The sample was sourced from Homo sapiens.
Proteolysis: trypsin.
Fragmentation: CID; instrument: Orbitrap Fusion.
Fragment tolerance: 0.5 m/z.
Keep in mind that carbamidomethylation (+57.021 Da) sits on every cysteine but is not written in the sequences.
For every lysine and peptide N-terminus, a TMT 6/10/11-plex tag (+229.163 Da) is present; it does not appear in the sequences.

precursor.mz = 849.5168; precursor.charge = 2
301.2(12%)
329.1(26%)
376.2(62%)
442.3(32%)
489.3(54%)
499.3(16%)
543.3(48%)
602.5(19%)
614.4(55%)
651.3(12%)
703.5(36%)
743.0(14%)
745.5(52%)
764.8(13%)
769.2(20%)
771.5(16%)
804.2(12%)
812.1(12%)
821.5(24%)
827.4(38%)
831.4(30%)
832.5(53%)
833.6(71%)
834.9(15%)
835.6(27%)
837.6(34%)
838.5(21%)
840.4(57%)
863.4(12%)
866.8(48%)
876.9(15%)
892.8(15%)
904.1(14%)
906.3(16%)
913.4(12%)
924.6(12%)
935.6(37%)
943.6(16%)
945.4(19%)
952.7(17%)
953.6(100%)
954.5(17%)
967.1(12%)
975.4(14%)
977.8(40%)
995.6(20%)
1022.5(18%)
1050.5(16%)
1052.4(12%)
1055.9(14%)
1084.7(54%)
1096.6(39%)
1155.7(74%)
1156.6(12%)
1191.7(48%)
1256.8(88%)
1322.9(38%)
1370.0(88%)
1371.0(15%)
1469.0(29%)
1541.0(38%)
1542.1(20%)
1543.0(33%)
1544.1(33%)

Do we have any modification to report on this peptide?
None.

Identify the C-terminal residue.
The residue is lysine (K).

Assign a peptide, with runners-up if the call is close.
VLTAMSYTILK
Confidence: 99%

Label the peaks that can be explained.
376.2 -> y1, 489.3 -> y2, 602.5 -> y3, 703.5 -> y4, 866.8 -> y5, 953.6 -> y6, 1084.7 -> y7, 1155.7 -> y8, 1256.8 -> y9, 1370.0 -> y10, 442.3 -> b2, 543.3 -> b3, 614.4 -> b4, 745.5 -> b5, 832.5 -> b6, 995.6 -> b7, 1096.6 -> b8, 1322.9 -> b10, 1191.7 -> b9-H2O, 301.2 -> a1, 840.4 -> parent-H2O++, 954.5 -> y6 iso1, 1156.6 -> y8 iso1, 1371.0 -> y10 iso1